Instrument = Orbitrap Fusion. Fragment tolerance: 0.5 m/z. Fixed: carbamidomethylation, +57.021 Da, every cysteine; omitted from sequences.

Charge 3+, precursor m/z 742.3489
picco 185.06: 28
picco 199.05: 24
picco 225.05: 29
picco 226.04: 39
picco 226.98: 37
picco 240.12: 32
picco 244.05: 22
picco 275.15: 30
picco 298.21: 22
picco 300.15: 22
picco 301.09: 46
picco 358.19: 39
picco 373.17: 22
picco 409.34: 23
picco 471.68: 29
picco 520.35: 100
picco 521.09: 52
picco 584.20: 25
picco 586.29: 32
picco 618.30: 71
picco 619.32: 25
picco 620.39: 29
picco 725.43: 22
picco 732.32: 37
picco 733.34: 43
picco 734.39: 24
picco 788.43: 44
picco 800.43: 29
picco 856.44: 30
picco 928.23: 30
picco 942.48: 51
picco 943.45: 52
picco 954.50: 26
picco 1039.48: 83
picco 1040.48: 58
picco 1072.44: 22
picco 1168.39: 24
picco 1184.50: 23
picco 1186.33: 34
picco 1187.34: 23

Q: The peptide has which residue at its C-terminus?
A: R, arginine.

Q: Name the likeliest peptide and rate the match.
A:
1. YHQQGEGQEEPPLNPHGAAR[Label:13C(6)15N(4)] (prob. 99%)

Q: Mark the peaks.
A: 185.06 is y1; 301.09 is b2; 471.68 is y9 2+; 520.35 is y10 2+; 521.09 is y5; 618.30 is y6; 619.32 is y6 M+1; 732.32 is y7; 928.23 is b8; 942.48 is y9; 1039.48 is y10; 1040.48 is y10 M+1; 1168.39 is b10-H2O; 1186.33 is b10; 1187.34 is b10 M+1

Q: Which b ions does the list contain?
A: b2, b8 and b10.